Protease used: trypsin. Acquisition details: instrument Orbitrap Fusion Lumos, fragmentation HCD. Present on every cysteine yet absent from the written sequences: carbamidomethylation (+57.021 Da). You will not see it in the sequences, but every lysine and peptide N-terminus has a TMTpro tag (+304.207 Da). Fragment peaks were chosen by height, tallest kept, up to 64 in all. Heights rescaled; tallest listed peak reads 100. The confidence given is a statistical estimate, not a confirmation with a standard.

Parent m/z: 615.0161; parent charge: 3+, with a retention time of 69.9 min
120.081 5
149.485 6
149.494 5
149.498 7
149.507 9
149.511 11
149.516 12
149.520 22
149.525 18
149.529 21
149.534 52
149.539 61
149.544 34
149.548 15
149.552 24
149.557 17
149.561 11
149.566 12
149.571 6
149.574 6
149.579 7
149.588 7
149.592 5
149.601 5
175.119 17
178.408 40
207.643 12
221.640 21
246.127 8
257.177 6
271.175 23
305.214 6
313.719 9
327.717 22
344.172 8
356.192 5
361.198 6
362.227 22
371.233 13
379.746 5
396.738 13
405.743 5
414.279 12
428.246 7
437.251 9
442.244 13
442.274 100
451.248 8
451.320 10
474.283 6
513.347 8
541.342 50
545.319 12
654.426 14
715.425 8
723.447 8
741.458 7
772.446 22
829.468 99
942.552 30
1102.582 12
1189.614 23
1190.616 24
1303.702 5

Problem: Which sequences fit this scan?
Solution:
- HVLSCLGGGLALWR	very high

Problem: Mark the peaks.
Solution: 442.274 b(1); 829.468 y(8); 541.342 b(2); 942.552 y(9); 1190.616 y(11)+i; 271.175 b(2)^2; 1189.614 y(11); 772.446 y(7); 327.717 b(3)^2; 362.227 b(4)-H2O^2; 221.640 b(1)^2; 175.119 y(1); 654.426 b(3); 442.244 b(5)-H2O^2; 371.233 b(4)^2; 545.319 y(4); 1102.582 y(10); 414.279 a(1); 344.172 y(2)-NH3; 451.248 b(5)^2; 723.447 b(4)-H2O; 715.425 y(6); 513.347 a(2); 741.458 b(4); 361.198 y(2); 474.283 y(3); 305.214 cleaved tag

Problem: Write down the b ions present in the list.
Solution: b1, b2, b3, b4 and b5.